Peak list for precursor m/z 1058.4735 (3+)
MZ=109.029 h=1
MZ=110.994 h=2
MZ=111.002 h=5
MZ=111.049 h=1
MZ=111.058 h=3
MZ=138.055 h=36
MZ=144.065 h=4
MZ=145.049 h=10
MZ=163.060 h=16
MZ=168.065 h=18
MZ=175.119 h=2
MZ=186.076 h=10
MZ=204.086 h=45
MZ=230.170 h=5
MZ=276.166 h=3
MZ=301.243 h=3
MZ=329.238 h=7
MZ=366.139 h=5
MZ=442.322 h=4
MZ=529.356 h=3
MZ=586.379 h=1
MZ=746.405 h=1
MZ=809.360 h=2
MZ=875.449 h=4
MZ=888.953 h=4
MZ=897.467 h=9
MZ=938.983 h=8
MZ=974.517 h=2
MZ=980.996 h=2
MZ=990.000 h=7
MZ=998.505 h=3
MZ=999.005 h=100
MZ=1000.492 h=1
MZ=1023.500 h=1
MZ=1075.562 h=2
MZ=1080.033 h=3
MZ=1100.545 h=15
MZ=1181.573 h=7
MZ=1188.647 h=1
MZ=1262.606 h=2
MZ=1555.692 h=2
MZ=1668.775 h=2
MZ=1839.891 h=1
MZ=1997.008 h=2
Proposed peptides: {"(tmt)-VLSGC(cam)EVTISN(HexNAc2Hex6)ETR picked at isotope +1": "90%"}
Modifications: a TMT 6/10/11-plex tag on the N-terminus, carbamidomethylation on C5 and an N-glycan of composition HexNAc2Hex6 on N11; Calculated mass: 3171.3949 Da; Matched intensity: 79%; Bonds covered: 11 of 13; Precursor neutral mass: 3172.399 Da (M+1 peak)
Fragment ions:
MZ=109.029 h=1 ion=unassigned
MZ=110.994 h=2 ion=unassigned
MZ=111.002 h=5 ion=unassigned
MZ=111.049 h=1 ion=unassigned
MZ=111.058 h=3 ion=unassigned
MZ=138.055 h=36 ion=ox HexNAc fragment
MZ=144.065 h=4 ion=ox HexNAc fragment
MZ=145.049 h=10 ion=unassigned
MZ=163.060 h=16 ion=unassigned
MZ=168.065 h=18 ion=ox HexNAc-2H2O
MZ=175.119 h=2 ion=y(1)
MZ=186.076 h=10 ion=ox HexNAc-H2O
MZ=204.086 h=45 ion=ox HexNAc
MZ=230.170 h=5 ion=intact tag
MZ=276.166 h=3 ion=y(2)
MZ=301.243 h=3 ion=a(1)
MZ=329.238 h=7 ion=b(1)
MZ=366.139 h=5 ion=ox HexHexNAc
MZ=442.322 h=4 ion=b(2)
MZ=529.356 h=3 ion=b(3)
MZ=586.379 h=1 ion=b(4)
MZ=746.405 h=1 ion=b(5)
MZ=809.360 h=2 ion=unassigned
MZ=875.449 h=4 ion=b(6)
MZ=888.953 h=4 ion=unassigned
MZ=897.467 h=9 ion=Y0^2+
MZ=938.983 h=8 ion=unassigned
MZ=974.517 h=2 ion=b(7)
MZ=980.996 h=2 ion=unassigned
MZ=990.000 h=7 ion=unassigned
MZ=998.505 h=3 ion=unassigned
MZ=999.005 h=100 ion=Y1^2+
MZ=1000.492 h=1 ion=unassigned
MZ=1023.500 h=1 ion=unassigned
MZ=1075.562 h=2 ion=b(8)
MZ=1080.033 h=3 ion=unassigned
MZ=1100.545 h=15 ion=Y2^2+
MZ=1181.573 h=7 ion=Y3^2+
MZ=1188.647 h=1 ion=b(9)
MZ=1262.606 h=2 ion=Y4^2+
MZ=1555.692 h=2 ion=unassigned
MZ=1668.775 h=2 ion=unassigned
MZ=1839.891 h=1 ion=unassigned
MZ=1997.008 h=2 ion=Y1

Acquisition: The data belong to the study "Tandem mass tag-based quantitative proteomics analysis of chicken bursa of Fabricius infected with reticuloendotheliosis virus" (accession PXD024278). The sample was prepared from Gallus gallus. The study examines how reticuloendotheliosis virus infection changes the proteome of the chicken bursa of Fabricius over time. Uninfected control chickens were compared with chickens 7, 14, 21 and 28 days after intraperitoneal infection, three chickens per group, using TMT labelling with all groups pooled in each multiplexed set. Conditions of this sample: strain: specific-pathogen-free chicken; material: bursa of Fabricius; fraction: 8. The protease used was trypsin. Instrument = Q Exactive Plus; fragmentation = HCD.